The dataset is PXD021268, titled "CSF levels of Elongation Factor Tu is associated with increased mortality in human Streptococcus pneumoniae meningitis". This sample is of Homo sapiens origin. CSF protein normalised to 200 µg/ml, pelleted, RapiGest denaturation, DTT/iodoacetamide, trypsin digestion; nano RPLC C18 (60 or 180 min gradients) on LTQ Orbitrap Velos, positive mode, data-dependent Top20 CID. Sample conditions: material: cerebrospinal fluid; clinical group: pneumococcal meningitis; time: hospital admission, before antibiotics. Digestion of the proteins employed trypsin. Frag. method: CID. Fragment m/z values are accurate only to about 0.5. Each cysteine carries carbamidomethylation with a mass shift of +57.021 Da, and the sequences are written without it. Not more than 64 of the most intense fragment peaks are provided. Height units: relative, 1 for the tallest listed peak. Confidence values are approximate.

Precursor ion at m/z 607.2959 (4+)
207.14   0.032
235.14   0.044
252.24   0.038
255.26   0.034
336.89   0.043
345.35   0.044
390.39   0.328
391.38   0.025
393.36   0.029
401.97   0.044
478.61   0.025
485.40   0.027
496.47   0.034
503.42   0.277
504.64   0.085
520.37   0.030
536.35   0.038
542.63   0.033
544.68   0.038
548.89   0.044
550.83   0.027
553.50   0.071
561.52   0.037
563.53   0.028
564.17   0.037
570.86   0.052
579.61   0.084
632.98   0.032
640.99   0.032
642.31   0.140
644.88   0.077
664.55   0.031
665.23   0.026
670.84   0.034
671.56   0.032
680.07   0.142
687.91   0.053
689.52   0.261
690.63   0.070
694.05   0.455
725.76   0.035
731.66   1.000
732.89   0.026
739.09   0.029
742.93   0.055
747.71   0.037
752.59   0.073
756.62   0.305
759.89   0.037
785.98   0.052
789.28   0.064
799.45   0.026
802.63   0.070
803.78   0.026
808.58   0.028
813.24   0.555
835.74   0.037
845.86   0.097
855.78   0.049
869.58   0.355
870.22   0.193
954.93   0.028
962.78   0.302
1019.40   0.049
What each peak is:
y3 +SQR 390.39
y4 +L 503.42
y5 +W 689.52
y6 +I 802.63
y11++ 665.23
y17+++ 694.05
y18+++ +I 731.66
b2 +AY 235.14
b13++ 756.62
b14++ +L 813.24
b15++ +I 869.58
b16++ +W 962.78
y3 isotope 391.38
y5 isotope 690.63
y6 isotope 803.78
Matches:
1. AYIFIDEAHITQALIWLSQR with a calcium ion in place of two protons (+37.947 Da); the site is not settled | 90%
Source protein: Alpha-2-macroglobulin (A2M, P01023)
Protein positions: 1054-1073
Protein's organism: Homo sapiens